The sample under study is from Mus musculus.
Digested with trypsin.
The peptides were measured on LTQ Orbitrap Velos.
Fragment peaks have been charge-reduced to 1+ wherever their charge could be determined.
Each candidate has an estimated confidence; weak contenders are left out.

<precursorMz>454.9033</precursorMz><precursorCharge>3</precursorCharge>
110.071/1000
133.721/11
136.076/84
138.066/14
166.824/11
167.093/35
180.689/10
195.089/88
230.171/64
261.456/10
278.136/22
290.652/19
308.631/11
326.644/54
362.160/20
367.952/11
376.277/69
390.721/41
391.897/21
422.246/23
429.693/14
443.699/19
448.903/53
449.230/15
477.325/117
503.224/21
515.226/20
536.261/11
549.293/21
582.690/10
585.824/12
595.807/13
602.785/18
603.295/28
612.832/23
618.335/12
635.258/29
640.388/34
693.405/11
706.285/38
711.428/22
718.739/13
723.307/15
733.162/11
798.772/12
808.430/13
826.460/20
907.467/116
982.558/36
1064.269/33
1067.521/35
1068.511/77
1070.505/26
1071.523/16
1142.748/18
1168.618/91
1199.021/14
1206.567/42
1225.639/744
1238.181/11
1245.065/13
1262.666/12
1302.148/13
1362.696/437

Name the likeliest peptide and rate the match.
HGADRDAYTK[TMT6plex]
Confidence: 99%
Lower-ranked matches: nothing close

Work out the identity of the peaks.
y1 (376.277); y2 (477.325); y3 (640.388); y4 (711.428); y5 (826.460); y6 (982.558); y7++ (549.293); y8 (1168.618); y9 (1225.639); b2 (195.089); b6++ (326.644); b7 (723.307); b7++ (362.160); b8++ (443.699); y4-H2O (693.405); y5-H2O (808.430); b6-NH3 (635.258); b7-NH3 (706.285); a2 (167.093); parent-H2O+++ (448.903); parent-NH3+++ (449.230); parent (1362.696); imm H (110.071); imm Y (136.076); cleaved tag (230.171)

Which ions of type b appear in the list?
b2, b6, b7 and b8.

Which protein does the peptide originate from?
Ankyrin-2 (Ank2, Q8C8R3), residues 717 to 726.

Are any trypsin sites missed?
The peptide has 1, after R5.

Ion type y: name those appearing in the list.
y1, y2, y3, y4, y5, y6, y7, y8 and y9.